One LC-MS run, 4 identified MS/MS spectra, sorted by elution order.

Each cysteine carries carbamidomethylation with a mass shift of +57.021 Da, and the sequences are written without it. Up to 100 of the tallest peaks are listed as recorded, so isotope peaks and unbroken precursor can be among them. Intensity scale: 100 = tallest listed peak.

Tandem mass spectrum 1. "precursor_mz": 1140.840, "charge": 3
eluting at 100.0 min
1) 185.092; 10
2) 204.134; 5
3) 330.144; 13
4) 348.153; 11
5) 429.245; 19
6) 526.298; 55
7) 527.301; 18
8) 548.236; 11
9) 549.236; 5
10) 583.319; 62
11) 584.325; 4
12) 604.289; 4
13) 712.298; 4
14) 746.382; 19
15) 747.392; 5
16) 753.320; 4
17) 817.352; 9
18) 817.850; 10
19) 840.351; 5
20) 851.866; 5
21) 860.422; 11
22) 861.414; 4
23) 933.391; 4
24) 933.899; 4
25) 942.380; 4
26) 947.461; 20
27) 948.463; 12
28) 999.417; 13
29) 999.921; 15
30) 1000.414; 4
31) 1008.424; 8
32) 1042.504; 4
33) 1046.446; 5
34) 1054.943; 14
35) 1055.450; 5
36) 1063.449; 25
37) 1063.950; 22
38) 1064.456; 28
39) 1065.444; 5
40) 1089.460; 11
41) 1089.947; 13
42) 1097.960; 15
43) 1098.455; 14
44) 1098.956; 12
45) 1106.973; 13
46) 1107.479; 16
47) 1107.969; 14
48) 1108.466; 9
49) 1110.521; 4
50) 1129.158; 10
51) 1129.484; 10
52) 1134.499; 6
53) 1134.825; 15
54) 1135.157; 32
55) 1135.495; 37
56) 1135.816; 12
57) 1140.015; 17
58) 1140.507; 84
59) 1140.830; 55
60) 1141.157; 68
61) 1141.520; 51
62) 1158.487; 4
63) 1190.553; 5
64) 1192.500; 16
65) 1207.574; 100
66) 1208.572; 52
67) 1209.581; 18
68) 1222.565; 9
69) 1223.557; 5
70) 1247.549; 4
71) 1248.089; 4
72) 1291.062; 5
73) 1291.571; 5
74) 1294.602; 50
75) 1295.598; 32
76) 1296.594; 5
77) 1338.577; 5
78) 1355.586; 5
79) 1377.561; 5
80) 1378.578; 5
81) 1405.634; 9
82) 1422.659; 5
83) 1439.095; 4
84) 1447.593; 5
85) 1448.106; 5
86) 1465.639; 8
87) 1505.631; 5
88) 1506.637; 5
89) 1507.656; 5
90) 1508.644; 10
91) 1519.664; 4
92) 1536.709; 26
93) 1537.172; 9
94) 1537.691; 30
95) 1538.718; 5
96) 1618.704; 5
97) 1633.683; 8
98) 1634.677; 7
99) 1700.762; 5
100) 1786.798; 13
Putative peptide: PSYGSGYQSHQGQQQSYNQSPYSNYGPPQGK picked at isotope +1
How sure: 85%
Lower-ranked matches: none
Fragment matches: 204.134 (y2), 429.245 (y4), 526.298 (y5), 583.319 (y6), 746.382 (y7), 860.422 (y8), 947.461 (y9), 1110.521 (y10), 1207.574 (y11), 604.289 (y11 2+), 1294.602 (y12), 1422.659 (y13), 1536.709 (y14), 1786.798 (y16), 185.092 (b2), 348.153 (b3), 712.298 (b7), 840.351 (b8), 1192.500 (b11), 1377.561 (b13), 1505.631 (b14), 753.320 (b14 2+), 1633.683 (b15), 817.352 (b15 2+), 999.417 (b18 2+), 1063.449 (b19 2+), 1106.973 (b20 2+), 1447.593 (b26 2+), 1190.553 (y11-NH3), 1405.634 (y13-NH3), 1519.664 (y14-NH3), 330.144 (b3-H2O), 1046.446 (b10-H2O), 851.866 (b16-H2O 2+), 933.391 (b17-H2O 2+), 1054.943 (b19-NH3 2+), 1097.960 (b20-H2O 2+), 1439.095 (b26-NH3 2+), 1134.499 (parent-H2O 3+), 1134.825 (parent-NH3 3+), 1140.507 (parent 3+), 527.301 (y5 13C), 584.325 (y6 13C), 817.850 (b15 2+ 13C), 933.899 (b17-H2O 2+ 13C), 948.463 (y9 13C), 999.921 (b18 2+ 13C), 1000.414 (b18 2+ 13C2), 1055.450 (b19-NH3 2+ 13C), 1063.950 (b19 2+ 13C), 1064.456 (b19 2+ 13C2), 1098.455 (b20-H2O 2+ 13C), 1098.956 (b20-H2O 2+ 13C2), 1107.479 (b20 2+ 13C), 1135.157 (parent-NH3 3+ 13C), 1135.495 (parent-NH3 3+ 13C2), 1208.572 (y11 13C), 1209.581 (y11 13C2), 1295.598 (y12 13C), 1296.594 (y12 13C2), 1448.106 (b26 2+ 13C), 1506.637 (b14 13C), 1634.677 (b15 13C)

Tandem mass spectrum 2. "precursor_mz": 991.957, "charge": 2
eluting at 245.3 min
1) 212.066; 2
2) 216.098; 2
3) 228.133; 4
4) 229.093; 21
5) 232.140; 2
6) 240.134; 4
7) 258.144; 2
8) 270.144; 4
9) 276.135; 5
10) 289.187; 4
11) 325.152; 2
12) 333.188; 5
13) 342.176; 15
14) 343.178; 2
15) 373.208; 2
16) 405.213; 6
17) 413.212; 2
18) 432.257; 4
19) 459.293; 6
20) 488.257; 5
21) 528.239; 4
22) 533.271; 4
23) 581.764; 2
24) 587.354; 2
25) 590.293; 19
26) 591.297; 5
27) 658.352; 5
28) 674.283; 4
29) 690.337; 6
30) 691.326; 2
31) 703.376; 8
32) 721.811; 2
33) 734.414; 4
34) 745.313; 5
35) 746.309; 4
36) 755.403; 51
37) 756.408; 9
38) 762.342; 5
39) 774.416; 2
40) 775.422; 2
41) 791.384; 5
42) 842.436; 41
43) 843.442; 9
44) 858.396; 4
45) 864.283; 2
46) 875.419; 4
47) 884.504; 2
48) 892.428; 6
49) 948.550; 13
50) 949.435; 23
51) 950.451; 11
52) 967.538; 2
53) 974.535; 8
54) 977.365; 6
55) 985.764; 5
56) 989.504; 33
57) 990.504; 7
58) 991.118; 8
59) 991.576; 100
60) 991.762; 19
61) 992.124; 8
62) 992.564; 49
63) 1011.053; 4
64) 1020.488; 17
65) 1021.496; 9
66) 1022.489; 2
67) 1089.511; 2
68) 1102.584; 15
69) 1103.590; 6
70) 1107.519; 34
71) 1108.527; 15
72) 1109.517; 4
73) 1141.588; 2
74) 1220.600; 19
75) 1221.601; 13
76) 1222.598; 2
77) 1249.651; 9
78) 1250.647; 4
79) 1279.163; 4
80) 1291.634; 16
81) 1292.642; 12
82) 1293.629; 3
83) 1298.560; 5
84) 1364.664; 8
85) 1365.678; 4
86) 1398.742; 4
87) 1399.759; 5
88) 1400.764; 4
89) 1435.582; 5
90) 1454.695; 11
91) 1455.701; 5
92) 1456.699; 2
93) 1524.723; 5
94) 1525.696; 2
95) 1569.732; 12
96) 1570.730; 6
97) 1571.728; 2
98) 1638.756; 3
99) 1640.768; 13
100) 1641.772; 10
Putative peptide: NNIADYALSAGTTAMNAQR picked at isotope +1
How sure: 90%
Lower-ranked matches: none
Fragment matches: 488.257 (y4), 690.337 (y6), 791.384 (y7), 892.428 (y8), 1020.488 (y10), 1107.519 (y11), 1220.600 (y12), 1291.634 (y13), 1454.695 (y14), 1569.732 (y15), 1640.768 (y16), 229.093 (b2), 342.176 (b3), 413.212 (b4), 528.239 (b5), 762.342 (b7), 875.419 (b8), 1089.511 (y11-H2O), 212.066 (b2-NH3), 325.152 (b3-NH3), 674.283 (b6-NH3), 745.313 (b7-NH3), 858.396 (b8-NH3), 216.098 (int. SAG), 343.178 (b3 13C), 1021.496 (y10 13C), 1108.527 (y11 13C), 1221.601 (y12 13C), 1222.598 (y12 13C2), 1292.642 (y13 13C), 1455.701 (y14 13C), 1456.699 (y14 13C2), 1570.730 (y15 13C), 1571.728 (y15 13C2), 1641.772 (y16 13C)

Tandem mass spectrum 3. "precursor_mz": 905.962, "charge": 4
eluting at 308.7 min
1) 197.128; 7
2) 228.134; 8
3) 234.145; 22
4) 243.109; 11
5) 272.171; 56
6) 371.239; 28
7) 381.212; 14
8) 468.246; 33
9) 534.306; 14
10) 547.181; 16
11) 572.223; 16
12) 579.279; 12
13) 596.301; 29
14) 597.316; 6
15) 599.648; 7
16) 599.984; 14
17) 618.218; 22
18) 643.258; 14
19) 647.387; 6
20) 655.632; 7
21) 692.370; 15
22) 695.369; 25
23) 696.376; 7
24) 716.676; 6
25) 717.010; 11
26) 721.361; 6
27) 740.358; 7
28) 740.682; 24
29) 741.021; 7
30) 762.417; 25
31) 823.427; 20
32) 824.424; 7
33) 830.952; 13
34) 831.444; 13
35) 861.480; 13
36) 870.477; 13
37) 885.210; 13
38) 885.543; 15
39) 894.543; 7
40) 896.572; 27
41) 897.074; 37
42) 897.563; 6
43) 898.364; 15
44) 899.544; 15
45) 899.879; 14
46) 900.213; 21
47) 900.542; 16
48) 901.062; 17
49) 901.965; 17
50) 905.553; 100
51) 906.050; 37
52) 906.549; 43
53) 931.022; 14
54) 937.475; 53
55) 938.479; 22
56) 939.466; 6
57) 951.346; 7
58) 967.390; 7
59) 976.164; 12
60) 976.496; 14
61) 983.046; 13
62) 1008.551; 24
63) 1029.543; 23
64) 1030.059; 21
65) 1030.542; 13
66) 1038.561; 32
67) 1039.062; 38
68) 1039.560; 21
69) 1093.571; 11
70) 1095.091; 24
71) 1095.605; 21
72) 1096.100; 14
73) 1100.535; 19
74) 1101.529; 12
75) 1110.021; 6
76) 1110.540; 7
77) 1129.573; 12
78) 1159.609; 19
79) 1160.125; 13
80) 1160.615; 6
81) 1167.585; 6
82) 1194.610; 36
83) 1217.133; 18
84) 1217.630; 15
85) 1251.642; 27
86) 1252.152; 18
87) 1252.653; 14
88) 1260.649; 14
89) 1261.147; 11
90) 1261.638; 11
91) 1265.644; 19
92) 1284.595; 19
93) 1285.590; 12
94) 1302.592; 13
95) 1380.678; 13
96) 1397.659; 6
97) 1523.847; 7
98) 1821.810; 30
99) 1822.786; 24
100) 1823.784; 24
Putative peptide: LNQQLLSKDEQLLHLSSQLEDSYNQVQSFSK picked at isotope +1
How sure: 90%
Lower-ranked matches: none
Fragment matches: 234.145 (y2), 381.212 (y3), 468.246 (y4), 596.301 (y5), 695.369 (y6), 823.427 (y7), 937.475 (y8), 1100.535 (y9), 1302.592 (y11), 228.134 (b2), 1523.847 (b13), 762.417 (b13 2+), 830.952 (b14 2+), 931.022 (b16 2+), 1038.561 (b18 2+), 1095.091 (b19 2+), 1159.609 (b20 2+), 1217.133 (b21 2+), 1260.649 (b22 2+), 1129.573 (b29 3+), 579.279 (y5-NH3), 1284.595 (y11-H2O), 1029.543 (b18-H2O 2+), 1030.059 (b18-NH3 2+), 1251.642 (b22-H2O 2+), 696.376 (y6 13C), 824.424 (y7 13C), 938.479 (y8 13C), 1039.062 (b18 2+ 13C), 1039.560 (b18 2+ 13C2), 1101.529 (y9 13C), 1217.630 (b21 2+ 13C), 1252.152 (b22-H2O 2+ 13C), 1252.653 (b22-H2O 2+ 13C2), 1261.147 (b22 2+ 13C), 1261.638 (b22 2+ 13C2), 1285.590 (y11-H2O 13C)

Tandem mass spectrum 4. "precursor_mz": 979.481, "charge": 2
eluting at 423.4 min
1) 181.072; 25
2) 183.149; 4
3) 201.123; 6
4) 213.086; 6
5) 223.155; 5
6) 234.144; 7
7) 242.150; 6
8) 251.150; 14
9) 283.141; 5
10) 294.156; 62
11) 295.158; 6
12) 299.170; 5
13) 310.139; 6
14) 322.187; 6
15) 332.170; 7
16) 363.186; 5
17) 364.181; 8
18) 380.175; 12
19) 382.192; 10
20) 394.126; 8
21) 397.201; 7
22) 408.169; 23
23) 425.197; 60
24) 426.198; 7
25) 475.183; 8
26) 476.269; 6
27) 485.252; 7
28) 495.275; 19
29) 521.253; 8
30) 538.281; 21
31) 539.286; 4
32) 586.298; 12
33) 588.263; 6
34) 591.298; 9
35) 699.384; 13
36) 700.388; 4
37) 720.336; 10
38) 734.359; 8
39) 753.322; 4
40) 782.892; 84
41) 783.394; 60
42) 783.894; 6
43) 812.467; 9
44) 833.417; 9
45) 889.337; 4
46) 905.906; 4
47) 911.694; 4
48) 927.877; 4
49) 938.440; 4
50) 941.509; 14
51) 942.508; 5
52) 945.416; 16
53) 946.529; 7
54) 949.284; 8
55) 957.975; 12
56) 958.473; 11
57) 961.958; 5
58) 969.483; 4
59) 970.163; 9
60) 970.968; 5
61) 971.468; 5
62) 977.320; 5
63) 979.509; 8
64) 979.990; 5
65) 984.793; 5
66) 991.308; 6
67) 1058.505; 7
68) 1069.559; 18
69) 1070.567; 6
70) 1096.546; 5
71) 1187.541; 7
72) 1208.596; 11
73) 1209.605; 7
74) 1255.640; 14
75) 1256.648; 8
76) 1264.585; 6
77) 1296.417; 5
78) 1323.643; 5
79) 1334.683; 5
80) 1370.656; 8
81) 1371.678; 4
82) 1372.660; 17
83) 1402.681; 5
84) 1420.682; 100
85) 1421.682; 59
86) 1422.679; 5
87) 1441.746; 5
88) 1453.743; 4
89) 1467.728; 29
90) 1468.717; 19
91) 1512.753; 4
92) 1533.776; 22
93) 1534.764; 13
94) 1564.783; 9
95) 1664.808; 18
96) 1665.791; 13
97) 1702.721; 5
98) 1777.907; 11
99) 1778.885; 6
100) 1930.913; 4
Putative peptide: (carb)-HLMLPDFDLLEDIESK
How sure: 99%
Lower-ranked matches: none
Fragment matches: 234.144 (y2), 363.186 (y3), 476.269 (y4), 591.298 (y5), 720.336 (y6), 833.417 (y7), 1208.596 (y10), 1323.643 (y11), 1420.682 (y12), 1533.776 (y13), 1664.808 (y14), 1777.907 (y15), 181.072 (b1), 294.156 (b2), 425.197 (b3), 538.281 (b4), 1402.681 (y12-H2O), 397.201 (a3), 970.968 (parent-NH3 2+), 475.183 (int. PDFD), 588.263 (int. PDFDL), 295.158 (b2 13C), 426.198 (b3 13C), 539.286 (b4 13C), 971.468 (parent-NH3 2+ 13C), 1209.605 (y10 13C), 1421.682 (y12 13C), 1422.679 (y12 13C2)

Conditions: The sample was prepared from Homo sapiens. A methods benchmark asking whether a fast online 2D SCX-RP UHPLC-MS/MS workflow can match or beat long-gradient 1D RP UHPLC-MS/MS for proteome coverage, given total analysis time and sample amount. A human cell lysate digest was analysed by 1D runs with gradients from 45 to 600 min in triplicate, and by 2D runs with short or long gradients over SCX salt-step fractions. Experimental condition: material: cell lysate tryptic digest; method: 1D RP UHPLC-MS/MS, 480 min gradient. Proteolytic enzyme: trypsin. Note that fragmentation was by HCD.